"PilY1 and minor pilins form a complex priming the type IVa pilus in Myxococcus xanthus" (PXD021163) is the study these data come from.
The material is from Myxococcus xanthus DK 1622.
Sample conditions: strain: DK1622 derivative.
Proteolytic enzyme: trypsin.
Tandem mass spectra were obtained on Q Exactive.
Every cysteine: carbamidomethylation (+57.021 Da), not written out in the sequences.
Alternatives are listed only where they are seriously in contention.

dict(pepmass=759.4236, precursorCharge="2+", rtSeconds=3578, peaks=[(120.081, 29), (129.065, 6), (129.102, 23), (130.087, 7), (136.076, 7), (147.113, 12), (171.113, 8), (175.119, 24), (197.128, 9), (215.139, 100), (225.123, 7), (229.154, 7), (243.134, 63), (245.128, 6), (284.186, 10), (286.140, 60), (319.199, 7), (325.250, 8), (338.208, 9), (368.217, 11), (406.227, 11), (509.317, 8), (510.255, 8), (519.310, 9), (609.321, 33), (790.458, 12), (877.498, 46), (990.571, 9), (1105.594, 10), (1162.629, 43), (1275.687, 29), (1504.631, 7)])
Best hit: EILGDLSSAILSTAK, probability 99%
Elemental formula: C66H116N16O24 | Theoretical neutral mass: 1516.8348 Da | Intensity explained: 69% | Backbone bonds with an ion: 10 of 14 | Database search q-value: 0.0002 | Protein match: Methyl-accepting chemotaxis protein (MXAN_0878, Q1DDY4) | Position in protein: 519-533 | Taxon: Myxococcus xanthus
Annotation:
129.102 → y1-H2O
130.087 → y1-NH3
147.113 → y1
171.113 → internal LG
215.139 → a2
225.123 → b2-H2O
243.134 → b2
286.140 → internal LGD
319.199 → y3
338.208 → b3-H2O
406.227 → y4
510.255 → b5-H2O
519.310 → y5
790.458 → y8
877.498 → y9
990.571 → y10
1105.594 → y11
1162.629 → y12